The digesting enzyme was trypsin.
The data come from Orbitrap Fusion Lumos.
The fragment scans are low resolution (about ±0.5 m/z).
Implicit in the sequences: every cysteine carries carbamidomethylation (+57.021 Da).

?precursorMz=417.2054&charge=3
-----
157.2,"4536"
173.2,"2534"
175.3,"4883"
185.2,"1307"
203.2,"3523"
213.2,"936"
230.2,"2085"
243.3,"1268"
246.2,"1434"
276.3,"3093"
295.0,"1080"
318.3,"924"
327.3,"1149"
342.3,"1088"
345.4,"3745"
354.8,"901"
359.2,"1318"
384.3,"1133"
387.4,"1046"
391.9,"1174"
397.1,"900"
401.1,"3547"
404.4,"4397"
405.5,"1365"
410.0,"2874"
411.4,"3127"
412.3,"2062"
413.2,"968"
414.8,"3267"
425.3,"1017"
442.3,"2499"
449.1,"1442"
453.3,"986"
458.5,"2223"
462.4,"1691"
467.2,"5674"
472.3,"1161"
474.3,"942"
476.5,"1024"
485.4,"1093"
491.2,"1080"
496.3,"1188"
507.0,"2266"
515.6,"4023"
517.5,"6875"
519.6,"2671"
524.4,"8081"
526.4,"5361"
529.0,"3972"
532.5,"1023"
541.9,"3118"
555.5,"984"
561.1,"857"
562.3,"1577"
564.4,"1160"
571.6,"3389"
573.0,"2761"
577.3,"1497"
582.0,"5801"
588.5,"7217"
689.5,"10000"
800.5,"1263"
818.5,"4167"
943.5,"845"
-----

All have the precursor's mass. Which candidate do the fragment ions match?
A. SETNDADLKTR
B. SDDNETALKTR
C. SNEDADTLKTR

The peptide is SDDNETALKTR (B). How many b and y ions does each candidate match? 9 for A, 16 for B and 6 for C.

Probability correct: 99%
Peaks accounted for: 689.5 [y6]; 524.4 [y9²⁺]; 588.5 [y5]; 517.5 [y4]; 582.0 [y10²⁺]; 467.2 [y8²⁺]; 175.3 [y1]; 157.2 [y1-H2O]; 404.4 [y3]; 818.5 [y7]; 345.4 [y6²⁺]; 203.2 [b2]; 414.8 [b8-H2O²⁺]; 411.4 [p-H2O³⁺]; 276.3 [y2]; 410.0 [y7²⁺]; 405.5 [y3 isotope]; 185.2 [b2-H2O]; 295.0 [y5²⁺]; 318.3 [b3]